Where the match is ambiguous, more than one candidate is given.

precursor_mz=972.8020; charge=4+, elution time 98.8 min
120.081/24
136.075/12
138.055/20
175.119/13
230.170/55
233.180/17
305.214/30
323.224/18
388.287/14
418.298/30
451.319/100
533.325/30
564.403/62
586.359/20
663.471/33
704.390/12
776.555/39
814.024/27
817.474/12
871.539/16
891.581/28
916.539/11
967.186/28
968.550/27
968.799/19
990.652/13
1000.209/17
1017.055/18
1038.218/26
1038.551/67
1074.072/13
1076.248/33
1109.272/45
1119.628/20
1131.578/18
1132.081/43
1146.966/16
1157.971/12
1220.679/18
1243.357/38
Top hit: (tmtpro)-IDGNLVVRPYTPISSDDDK(tmtpro)GFVDLVIK(tmtpro) [99%]
Modified residues: a TMTpro tag on the N-terminus, a TMTpro tag on K19 and a TMTpro tag on K27
Bond coverage: 14 of 26
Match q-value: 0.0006
Species: Homo sapiens
Precursor neutral mass: 3887.179 Da
Interpreted peaks:
120.081/24 "imm. F"
136.075/12 "imm. Y"
138.055/20 "?"
175.119/13 "?"
230.170/55 "?"
233.180/17 "?"
305.214/30 "intact tag"
323.224/18 "?"
388.287/14 "?"
418.298/30 "b1"
451.319/100 "y1"
533.325/30 "b2"
564.403/62 "y2"
586.359/20 "b8^2"
663.471/33 "y3"
704.390/12 "b4"
776.555/39 "y4"
814.024/27 "y9^2"
817.474/12 "b5"
871.539/16 "y10^2"
891.581/28 "y5"
916.539/11 "b6"
967.186/28 "?"
968.550/27 "prec-NH3^4"
968.799/19 "prec-NH3^4 iso1"
990.652/13 "y6"
1000.209/17 "?"
1017.055/18 "?"
1038.218/26 "b23^3"
1038.551/67 "b23^3 iso1"
1074.072/13 "b17^2"
1076.248/33 "?"
1109.272/45 "?"
1119.628/20 "?"
1131.578/18 "b18^2"
1132.081/43 "b18^2 iso1"
1146.966/16 "?"
1157.971/12 "?"
1220.679/18 "y17-NH3^2"
1243.357/38 "?"

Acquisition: The sample derives from Homo sapiens. Proteins were proteolysed with trypsin. Acquired on Orbitrap Exploris 480 with HCD.